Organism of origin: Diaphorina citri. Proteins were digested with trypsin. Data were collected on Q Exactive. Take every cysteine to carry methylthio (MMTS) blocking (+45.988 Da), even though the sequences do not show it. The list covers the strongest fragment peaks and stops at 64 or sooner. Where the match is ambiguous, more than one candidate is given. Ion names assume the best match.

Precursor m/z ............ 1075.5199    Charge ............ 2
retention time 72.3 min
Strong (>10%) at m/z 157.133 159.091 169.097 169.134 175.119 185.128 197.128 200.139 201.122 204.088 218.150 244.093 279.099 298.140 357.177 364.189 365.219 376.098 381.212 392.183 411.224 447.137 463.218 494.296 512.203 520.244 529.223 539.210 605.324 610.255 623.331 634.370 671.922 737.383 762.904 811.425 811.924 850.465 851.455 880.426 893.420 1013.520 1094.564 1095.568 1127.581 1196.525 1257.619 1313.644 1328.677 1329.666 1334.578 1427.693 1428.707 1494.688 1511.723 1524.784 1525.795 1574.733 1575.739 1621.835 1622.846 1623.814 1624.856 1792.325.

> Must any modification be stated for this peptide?
Yes, list oxidation on M6.

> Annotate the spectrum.
218.150 y2; 381.212 y3; 494.296 y4; 737.383 y6; 850.465 y7; 1013.520 y8; 1127.581 y9; 1313.644 y10; 1427.693 y11; 1574.733 y12; 185.128 b2; 463.218 b4; 200.139 y2-H2O; 201.122 y2-NH3; 364.189 y3-NH3; 605.324 y5-H2O; 1623.814 y13-CH4SO; 157.133 a2; 357.177 internal-INE; 392.183 internal-IYD; 159.091 W immonium; 1428.707 y11 13C; 1575.739 y12 13C

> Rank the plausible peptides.
AIYDIM(ox)NWNYINELYAK, confident, 99%

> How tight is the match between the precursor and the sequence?
+2.9 ppm, based on a calculated m/z of 1075.5168.

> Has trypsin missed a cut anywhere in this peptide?
The peptide contains none.

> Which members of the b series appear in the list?
b2 and b4.

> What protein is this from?
Superoxide dismutase (LOC103506397, A0A1S3CW15), residues 204 to 220.